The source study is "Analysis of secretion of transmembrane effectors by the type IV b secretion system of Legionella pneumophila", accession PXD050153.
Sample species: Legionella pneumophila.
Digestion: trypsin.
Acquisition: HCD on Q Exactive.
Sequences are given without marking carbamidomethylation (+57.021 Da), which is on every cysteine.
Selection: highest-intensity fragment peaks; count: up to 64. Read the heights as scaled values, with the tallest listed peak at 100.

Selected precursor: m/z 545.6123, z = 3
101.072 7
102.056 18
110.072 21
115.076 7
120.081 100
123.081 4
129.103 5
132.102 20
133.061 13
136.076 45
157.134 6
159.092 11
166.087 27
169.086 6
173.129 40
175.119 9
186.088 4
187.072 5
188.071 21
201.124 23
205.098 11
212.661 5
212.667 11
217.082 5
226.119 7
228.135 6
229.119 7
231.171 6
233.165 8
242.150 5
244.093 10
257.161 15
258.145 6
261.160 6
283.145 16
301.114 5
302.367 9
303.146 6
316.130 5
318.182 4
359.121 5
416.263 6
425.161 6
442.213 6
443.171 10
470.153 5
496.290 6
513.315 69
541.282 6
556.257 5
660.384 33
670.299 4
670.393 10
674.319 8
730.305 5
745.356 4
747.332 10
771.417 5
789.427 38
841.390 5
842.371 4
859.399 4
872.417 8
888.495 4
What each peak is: y1 +R (175.119) | y3 +QI (416.263) | y4 +P (513.315) | y4++ (257.161) | y5 +F (660.384) | y6 +E (789.427) | y7 +V (888.495) | b2 +FL (261.160) | b6 (747.332) | y4-NH3 (496.290) | y6-H2O (771.417) | b6-NH3 (730.305) | a2 (233.165) | internal-DNE (359.121) | imm Q (101.072) | imm E (102.056) | imm F (120.081)
Hits:
1. FLQDNEVEFPQIR (prob. 99%)
Bonds covered: 7 of 12
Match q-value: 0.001